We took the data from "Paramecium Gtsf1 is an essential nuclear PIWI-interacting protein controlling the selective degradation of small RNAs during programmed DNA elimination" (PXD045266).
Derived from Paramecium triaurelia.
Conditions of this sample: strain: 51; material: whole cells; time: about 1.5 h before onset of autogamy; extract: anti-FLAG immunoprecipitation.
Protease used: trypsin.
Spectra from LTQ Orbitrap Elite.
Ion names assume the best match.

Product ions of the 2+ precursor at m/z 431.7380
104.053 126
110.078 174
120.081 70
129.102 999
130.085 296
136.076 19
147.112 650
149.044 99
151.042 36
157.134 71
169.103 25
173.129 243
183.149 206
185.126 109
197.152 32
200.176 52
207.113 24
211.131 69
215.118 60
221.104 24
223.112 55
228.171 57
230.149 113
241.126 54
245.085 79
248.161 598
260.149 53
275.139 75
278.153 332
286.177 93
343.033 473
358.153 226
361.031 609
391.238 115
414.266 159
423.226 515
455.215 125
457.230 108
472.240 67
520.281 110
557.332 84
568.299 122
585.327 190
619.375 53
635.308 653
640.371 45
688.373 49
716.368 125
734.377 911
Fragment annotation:
- y1+ +K, 147.112
- y2+ +M, 278.153
- y3+ +L, 391.238
- y4+ +E, 520.281
- y5+ +D, 635.308
- y6+ +V, 734.377
- b2+ +KV, 228.171
- b4+ +DE, 472.240
- b5+ +L, 585.327
- b6+ +M, 716.368
- y1-H2O+, 129.102
- y1-NH3+, 130.085
- b4-NH3+, 455.215
- b5-NH3+, 568.299
- a2+, 200.176
- a5+, 557.332
- a6+, 688.373
- p-NH3++, 423.226
- int VDEL, 457.230
- immonium M, 104.053
ID: KVDELMK
Match confidence: almost certain
PTMs: none; Chemical formula: C37H67N9O12S; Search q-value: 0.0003; Neutral mass: 861.461 Da